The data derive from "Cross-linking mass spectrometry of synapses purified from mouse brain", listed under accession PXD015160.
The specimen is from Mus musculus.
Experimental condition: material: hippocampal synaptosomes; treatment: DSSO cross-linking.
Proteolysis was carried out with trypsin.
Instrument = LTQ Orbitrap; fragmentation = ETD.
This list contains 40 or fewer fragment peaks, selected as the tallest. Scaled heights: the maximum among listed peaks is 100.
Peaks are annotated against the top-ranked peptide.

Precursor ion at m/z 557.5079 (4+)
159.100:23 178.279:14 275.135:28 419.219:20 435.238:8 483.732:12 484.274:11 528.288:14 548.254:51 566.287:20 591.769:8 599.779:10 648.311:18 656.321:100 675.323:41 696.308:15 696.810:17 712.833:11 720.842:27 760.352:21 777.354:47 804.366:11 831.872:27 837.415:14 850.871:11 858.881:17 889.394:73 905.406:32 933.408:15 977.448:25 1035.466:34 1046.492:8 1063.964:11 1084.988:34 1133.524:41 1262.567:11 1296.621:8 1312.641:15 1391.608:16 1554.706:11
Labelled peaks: 435.238 y3 | 159.100 z1 | 419.219 z3 | 566.287 z4 | 837.415 z6 | 483.732 z7++ | 548.254 z8++ | 591.769 z9++ | 648.311 z10++ | 712.833 z11++ | 777.354 z12++ | 850.871 z13++ | 977.448 z15++ | 275.135 c2 | 528.288 c4 | 675.323 c5 | 804.366 c6 | 933.408 c7 | 1046.492 c8 | 1133.524 c9 | 1262.567 c10 | 1391.608 c11 | 696.308 c11++ | 831.872 c13++ | 905.406 c14++ | 1035.466 c16++ | 1296.621 z10+H | 1554.706 z12+H | 696.810 c11++ 13C
Sequences that fit:
- EQRPM[Oxidation]EELSEEDRFM[Oxidation]LR: 0.99
PTMs: oxidation on M5 and oxidation on M15; Intensity explained: 64%; Backbone bonds with an ion: 12 of 16; Protein: Formin-like protein 1 (Fmnl1, Q9JL26); Order not shown by the fragments: E1-Q2, R3-P4, D12-R13, M15-L16